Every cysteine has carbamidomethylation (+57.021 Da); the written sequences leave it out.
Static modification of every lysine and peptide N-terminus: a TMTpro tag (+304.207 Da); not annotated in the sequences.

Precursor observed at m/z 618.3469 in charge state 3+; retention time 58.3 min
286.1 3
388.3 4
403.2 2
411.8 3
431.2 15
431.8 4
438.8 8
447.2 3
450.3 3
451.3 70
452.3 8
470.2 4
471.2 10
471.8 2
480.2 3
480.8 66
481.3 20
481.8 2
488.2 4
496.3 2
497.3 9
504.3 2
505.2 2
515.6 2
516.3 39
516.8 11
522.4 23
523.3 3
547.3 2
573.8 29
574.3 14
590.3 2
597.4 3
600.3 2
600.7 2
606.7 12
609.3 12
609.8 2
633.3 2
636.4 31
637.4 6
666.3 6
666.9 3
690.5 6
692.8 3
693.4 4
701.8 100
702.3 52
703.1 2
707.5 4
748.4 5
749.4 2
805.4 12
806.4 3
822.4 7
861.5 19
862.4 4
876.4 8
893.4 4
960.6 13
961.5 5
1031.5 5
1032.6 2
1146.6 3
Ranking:
  QAEDIVADANAK - 99%
Elemental formula: C67[13C]14H135N17[15N]4O27; Calculated monoisotopic mass: 1852.0187 Da; Precursor mass error: +0.1 ppm; Share of listed intensity explained: 72%; Backbone bonds with an ion: 9 of 11; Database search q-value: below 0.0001; Precursor neutral mass: 1852.019 Da; Residues whose order the peaks leave open: Q1-E3
Ions assigned: 411.8: y5++ | 431.2: b5++ | 447.2: y6++ | 451.3: y1+ | 452.3: y1+ M+1 | 480.8: b6++ | 516.3: b7++ | 522.4: y2+ | 523.3: y2+ M+1 | 573.8: b8++ | 600.3: b9-H2O++ | 609.3: b9++ | 633.3: b3+ | 636.4: y3+ | 637.4: y3+ M+1 | 690.5: y4-NH3+ | 692.8: b11-H2O++ | 701.8: b11++ | 707.5: y4+ | 748.4: b4+ | 749.4: b4+ M+1 | 805.4: y5-NH3+ | 806.4: y5-NH3+ M+1 | 822.4: y5+ | 861.5: b5+ | 862.4: b5+ M+1 | 876.4: y6-NH3+ | 893.4: y6+ | 960.6: b6+ | 961.5: b6+ M+1 | 1031.5: b7+ | 1032.6: b7+ M+1 | 1146.6: b8+

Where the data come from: The sample is from Streptomyces formicae. Sample details: material: whole-cell biomass; medium: SFM agar; time: 5 days growth. Protein cleavage by trypsin. Spectra were recorded on Orbitrap Eclipse using CID fragmentation. The fragment scans are low resolution (about ±0.5 m/z).